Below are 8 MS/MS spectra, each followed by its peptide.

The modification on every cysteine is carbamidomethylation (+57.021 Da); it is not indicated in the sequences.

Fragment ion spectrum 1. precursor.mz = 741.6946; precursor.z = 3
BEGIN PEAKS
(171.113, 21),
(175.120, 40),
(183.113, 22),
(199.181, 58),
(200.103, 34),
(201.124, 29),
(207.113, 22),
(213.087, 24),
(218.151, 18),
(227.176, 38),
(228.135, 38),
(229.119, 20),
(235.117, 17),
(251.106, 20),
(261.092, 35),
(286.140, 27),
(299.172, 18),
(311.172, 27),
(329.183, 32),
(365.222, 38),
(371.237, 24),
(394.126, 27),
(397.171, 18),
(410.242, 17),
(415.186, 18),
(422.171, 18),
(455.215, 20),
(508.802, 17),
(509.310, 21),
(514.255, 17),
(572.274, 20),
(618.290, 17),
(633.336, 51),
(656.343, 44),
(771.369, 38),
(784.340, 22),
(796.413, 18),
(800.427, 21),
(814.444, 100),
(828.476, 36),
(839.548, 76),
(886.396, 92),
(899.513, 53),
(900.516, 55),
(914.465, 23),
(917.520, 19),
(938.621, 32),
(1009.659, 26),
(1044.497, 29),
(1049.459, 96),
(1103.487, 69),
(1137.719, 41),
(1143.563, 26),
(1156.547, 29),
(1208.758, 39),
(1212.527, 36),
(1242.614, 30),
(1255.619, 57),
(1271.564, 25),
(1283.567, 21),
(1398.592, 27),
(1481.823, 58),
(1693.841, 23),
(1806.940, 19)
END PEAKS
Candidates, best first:
* LNTVVAQVDAYYDDYQFAK (0.99)
Error: +4.0 ppm
Annotation: y2 (218.151) | y3 (365.222) | y3^2+ (183.113) | y5 (656.343) | y6 (771.369) | y7 (886.396) | y8 (1049.459) | y9 (1212.527) | y10 (1283.567) | y11 (1398.592) | b2 (228.135) | b3 (329.183) | y2-NH3 (201.124) | b3-H2O (311.172) | b4-H2O (410.242) | b5-H2O (509.310) | int(VDA) (286.140) | int(VAQ) (299.172) | int(YDD) (394.126)

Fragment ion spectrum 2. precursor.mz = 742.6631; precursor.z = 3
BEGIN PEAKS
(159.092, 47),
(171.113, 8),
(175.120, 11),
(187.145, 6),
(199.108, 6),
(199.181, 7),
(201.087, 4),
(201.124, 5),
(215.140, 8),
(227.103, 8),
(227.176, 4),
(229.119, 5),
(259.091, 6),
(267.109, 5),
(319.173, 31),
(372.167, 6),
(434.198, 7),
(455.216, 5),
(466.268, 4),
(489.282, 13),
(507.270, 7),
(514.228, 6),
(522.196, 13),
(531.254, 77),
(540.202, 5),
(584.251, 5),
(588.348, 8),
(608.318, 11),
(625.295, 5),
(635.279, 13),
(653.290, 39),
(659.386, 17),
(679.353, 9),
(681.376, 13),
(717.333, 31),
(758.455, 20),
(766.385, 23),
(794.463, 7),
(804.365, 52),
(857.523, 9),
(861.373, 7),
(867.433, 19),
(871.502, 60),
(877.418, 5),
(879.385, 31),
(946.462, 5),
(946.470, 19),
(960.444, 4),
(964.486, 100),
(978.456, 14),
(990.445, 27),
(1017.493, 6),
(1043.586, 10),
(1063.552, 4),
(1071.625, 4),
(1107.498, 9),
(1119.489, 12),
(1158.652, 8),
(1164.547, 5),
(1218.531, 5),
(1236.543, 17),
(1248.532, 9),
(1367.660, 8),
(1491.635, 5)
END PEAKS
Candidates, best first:
* EHGTDLPEVEEWSWPDSGR (0.99)
Error: +0.6 ppm
Annotation: y1 (175.120) | y3 (319.173) | y4 (434.198) | y5 (531.254) | y6 (717.333) | y7 (804.365) | y8 (990.445) | y9 (1119.489) | y10 (1248.532) | b2 (267.109) | b5 (540.202) | b6 (653.290) | b8 (879.385) | b9 (978.456) | b10 (1107.498) | b11 (1236.543) | y5-NH3 (514.228) | b5-H2O (522.196) | b6-H2O (635.279) | b8-H2O (861.373) | b9-H2O (960.444) | b11-H2O (1218.531) | b13-H2O (1491.635) | a6 (625.295) | int(PE-CO) (199.108) | int(DL-CO) (201.124) | int(PE) (227.103) | int(DL) (229.119) | int(EE) (259.091) | int(DLPE) (455.216) | imm W (159.092)

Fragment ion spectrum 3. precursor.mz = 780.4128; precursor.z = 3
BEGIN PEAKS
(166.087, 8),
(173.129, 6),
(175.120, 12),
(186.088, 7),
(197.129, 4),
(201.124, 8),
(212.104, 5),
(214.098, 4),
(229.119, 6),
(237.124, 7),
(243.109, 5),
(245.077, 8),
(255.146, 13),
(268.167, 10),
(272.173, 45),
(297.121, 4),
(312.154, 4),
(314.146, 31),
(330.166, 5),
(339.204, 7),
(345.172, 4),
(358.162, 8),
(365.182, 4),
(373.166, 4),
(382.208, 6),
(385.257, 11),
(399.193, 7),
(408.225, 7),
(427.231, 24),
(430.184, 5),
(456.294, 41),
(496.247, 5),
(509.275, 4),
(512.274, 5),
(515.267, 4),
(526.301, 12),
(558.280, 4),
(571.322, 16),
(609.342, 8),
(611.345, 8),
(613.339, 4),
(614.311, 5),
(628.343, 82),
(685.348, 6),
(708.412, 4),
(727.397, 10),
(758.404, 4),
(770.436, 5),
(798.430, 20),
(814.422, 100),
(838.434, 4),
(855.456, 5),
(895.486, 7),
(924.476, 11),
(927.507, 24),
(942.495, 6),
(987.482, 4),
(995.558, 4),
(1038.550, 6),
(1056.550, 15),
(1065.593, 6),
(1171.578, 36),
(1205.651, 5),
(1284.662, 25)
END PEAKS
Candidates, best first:
* ANQIVSLESILDELWGDALPR (0.99)
Error: -0.1 ppm
Annotation: y1 (175.120) | y2 (272.173) | y3 (385.257) | y4 (456.294) | y5 (571.322) | y6 (628.343) | y7 (814.422) | y8 (927.507) | y9 (1056.550) | y10 (1171.578) | y11 (1284.662) | b2 (186.088) | b3 (314.146) | b4 (427.231) | b5 (526.301) | b8 (855.456) | b9 (942.495) | y2-NH3 (255.146) | b3-NH3 (297.121) | b5-NH3 (509.275) | b7-H2O (708.412) | b8-NH3 (838.434) | b9-H2O (924.476) | b10-NH3 (1038.550) | int(SL-CO) (173.129) | int(SL) (201.124) | int(LD) (229.119) | int(NQ) (243.109) | int(DE) (245.077) | int(SLE-H2O) (312.154) | int(SLE) (330.166) | int(LDE) (358.162)

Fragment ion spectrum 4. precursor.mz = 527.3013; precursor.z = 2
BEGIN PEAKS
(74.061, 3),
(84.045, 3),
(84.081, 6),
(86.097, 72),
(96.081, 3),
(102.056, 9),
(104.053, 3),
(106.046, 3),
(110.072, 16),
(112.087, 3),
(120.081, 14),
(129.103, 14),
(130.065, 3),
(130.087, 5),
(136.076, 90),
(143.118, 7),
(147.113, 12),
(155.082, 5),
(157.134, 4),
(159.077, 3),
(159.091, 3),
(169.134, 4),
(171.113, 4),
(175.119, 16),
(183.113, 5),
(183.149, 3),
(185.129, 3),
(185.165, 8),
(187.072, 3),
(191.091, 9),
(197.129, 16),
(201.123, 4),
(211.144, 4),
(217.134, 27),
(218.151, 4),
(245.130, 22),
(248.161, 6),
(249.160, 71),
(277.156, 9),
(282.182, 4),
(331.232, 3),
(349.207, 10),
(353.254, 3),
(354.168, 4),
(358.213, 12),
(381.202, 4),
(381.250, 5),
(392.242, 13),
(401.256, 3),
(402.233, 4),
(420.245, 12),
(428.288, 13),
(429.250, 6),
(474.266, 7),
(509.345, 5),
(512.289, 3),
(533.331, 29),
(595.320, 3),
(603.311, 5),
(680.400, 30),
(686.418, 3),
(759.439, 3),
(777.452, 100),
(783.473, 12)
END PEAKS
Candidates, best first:
* YLPFLATTK (0.99)
Error: -2.5 ppm
Annotation: y1 (147.113) | y2 (248.161) | y3 (349.207) | y4 (420.245) | y5 (533.331) | y6 (680.400) | y7 (777.452) | b2 (277.156) | y1-H2O (129.103) | y1-NH3 (130.087) | y4-H2O (402.233) | y7-H2O (759.439) | a2 (249.160) | int(LA-CO) (157.134) | int(LP-CO) (183.149) | int(LA) (185.129) | int(LP) (211.144) | int(PF-CO) (217.134) | int(PF) (245.130) | int(LPF) (358.213) | int(PFLA) (429.250) | imm T (74.061) | imm K-NH3 (84.081) | imm L/I (86.097) | imm F (120.081) | imm Y (136.076)

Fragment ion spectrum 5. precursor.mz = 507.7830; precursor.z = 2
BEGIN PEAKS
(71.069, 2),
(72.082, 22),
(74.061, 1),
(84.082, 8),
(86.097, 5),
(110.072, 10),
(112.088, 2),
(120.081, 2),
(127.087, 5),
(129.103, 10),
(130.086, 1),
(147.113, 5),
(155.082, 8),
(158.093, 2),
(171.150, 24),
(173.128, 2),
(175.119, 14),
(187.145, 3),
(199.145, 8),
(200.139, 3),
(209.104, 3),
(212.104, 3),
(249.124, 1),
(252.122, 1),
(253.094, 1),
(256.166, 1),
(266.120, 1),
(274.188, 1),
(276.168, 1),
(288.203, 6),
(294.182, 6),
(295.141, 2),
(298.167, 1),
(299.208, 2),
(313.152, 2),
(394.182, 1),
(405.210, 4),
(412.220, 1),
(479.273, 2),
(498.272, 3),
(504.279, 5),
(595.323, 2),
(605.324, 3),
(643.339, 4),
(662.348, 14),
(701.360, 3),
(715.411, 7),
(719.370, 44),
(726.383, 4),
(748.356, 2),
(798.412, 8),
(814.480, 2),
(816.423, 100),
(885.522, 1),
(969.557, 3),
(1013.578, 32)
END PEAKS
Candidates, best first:
* VVPGGTVTER (0.99)
Error: +0.9 ppm
Annotation: y1 (175.119) | y3 (405.210) | y4 (504.279) | y5 (605.324) | y6 (662.348) | y7 (719.370) | y8 (816.423) | b2 (199.145) | y1-NH3 (158.093) | y7-H2O (701.360) | y8-H2O (798.412) | a2 (171.150) | int(PG-CO) (127.087) | int(PG) (155.082) | int(PGG) (212.104) | int(PGGT) (313.152) | int(PGGTV) (412.220) | imm V (72.082) | imm T (74.061) | imm R-NH3 (112.088)

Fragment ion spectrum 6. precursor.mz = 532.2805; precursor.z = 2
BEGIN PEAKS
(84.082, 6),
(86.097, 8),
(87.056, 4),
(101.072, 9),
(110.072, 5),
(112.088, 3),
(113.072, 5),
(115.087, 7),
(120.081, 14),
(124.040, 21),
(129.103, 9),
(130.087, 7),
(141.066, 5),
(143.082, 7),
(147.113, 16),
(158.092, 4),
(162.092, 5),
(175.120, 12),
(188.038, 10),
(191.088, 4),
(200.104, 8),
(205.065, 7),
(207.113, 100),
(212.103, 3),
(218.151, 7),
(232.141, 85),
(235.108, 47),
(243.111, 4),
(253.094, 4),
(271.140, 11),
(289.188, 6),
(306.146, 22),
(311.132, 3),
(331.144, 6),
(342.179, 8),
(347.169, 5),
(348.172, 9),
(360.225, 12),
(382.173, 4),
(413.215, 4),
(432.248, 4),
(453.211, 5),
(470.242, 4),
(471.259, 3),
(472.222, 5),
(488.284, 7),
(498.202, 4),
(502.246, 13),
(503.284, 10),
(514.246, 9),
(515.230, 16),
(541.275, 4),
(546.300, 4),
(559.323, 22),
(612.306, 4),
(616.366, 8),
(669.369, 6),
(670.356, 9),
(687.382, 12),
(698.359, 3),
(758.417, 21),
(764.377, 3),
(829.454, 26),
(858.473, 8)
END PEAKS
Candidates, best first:
* SFAAQAQAAAK (0.99)
Error: +0.6 ppm
Annotation: y1 (147.113) | y2 (218.151) | y3 (289.188) | y4 (360.225) | y5 (488.284) | y6 (559.323) | y7 (687.382) | y8 (758.417) | y9 (829.454) | b2 (235.108) | b3 (306.146) | y1-H2O (129.103) | y1-NH3 (130.087) | y5-NH3 (471.259) | y7-NH3 (670.356) | a2 (207.113) | int(AA-CO) (115.087) | int(AA) (143.082) | int(AQ) (200.104) | int(AAQ) (271.140) | int(AAQA) (342.179) | imm K-NH3 (84.082) | imm Q (101.072) | imm F (120.081)

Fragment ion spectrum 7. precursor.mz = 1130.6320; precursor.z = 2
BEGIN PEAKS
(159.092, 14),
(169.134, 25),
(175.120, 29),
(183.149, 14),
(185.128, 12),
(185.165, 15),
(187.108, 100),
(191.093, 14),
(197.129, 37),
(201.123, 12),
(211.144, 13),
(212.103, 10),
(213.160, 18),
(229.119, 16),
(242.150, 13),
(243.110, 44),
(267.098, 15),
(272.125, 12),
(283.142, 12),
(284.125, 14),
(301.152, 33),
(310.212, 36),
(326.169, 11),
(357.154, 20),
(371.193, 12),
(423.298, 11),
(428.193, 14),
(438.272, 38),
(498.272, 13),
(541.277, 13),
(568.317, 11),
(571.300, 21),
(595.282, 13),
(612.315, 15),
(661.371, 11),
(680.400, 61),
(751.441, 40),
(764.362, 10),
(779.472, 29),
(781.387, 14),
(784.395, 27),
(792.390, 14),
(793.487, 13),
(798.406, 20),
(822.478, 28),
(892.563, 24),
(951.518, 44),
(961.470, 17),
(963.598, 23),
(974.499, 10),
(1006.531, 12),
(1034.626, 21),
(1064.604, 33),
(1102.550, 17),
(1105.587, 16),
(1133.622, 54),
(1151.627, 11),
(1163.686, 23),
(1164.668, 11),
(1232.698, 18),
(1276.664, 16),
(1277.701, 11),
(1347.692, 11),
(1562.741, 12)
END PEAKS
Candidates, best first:
* IVPVLQEIAAELSVALANQNPA (0.90)
Error: +0.9 ppm
Annotation: y2 (187.108) | y3 (301.152) | y8 (798.406) | b2 (213.160) | b3 (310.212) | b7 (779.472) | b8 (892.563) | b9 (963.598) | b10 (1034.626) | b11 (1163.686) | y3-H2O (283.142) | y3-NH3 (284.125) | y8-NH3 (781.387) | a2 (185.165) | int(AAE) (272.125) | int(NQN) (357.154) | int(LQE) (371.193) | int(ANQN) (428.193) | int(PVLQ) (438.272) | int(PVLQEI) (680.400)

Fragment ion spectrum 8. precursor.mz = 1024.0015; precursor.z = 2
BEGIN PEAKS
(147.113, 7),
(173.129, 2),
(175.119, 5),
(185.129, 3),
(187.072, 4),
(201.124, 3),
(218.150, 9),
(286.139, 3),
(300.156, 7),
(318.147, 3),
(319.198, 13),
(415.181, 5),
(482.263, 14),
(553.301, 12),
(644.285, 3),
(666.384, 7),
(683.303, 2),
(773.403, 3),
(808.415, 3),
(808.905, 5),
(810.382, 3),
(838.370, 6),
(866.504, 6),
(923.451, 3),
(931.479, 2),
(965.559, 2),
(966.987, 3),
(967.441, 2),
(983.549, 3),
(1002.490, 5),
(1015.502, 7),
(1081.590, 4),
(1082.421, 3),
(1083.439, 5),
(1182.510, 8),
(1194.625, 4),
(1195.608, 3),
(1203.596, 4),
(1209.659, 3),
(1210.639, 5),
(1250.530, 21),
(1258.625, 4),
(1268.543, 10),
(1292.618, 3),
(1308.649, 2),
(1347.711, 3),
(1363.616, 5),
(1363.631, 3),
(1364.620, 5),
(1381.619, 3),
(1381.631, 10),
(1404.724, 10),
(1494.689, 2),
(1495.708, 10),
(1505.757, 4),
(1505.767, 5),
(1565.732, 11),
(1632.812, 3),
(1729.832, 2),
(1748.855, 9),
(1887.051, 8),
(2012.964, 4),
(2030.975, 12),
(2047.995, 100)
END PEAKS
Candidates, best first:
* DALDQTGHEDVSILAYTAK (0.99)
Error: -1.0 ppm
Annotation: y1 (147.113) | y2 (218.150) | y3 (319.198) | y4 (482.263) | y5 (553.301) | y6 (666.384) | y8 (866.504) | y9 (965.559) | y11 (1209.659) | y15 (1632.812) | b2 (187.072) | b3 (300.156) | b4 (415.181) | b6 (644.285) | b8 (838.370) | b10 (1082.421) | b12 (1268.543) | b13 (1381.619) | b14 (1494.689) | b15 (1565.732) | y2-NH3 (201.124) | y15-NH3^2+ (808.415) | y16-H2O (1729.832) | b7-H2O (683.303) | b12-H2O (1250.530) | b13-H2O (1363.616) | b13-NH3 (1364.620) | prec-NH3^2+ (1015.502) | int(AL) (185.129)

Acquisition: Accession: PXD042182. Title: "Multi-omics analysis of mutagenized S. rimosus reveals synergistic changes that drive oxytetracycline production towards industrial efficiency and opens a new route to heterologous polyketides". Sample: Streptomyces rimosus subsp. rimosus. For digestion, trypsin was used. What were the spectra measured on? Q Exactive HF. Fragment m/z values are singly charged equivalents where a charge could be assigned, and as recorded otherwise.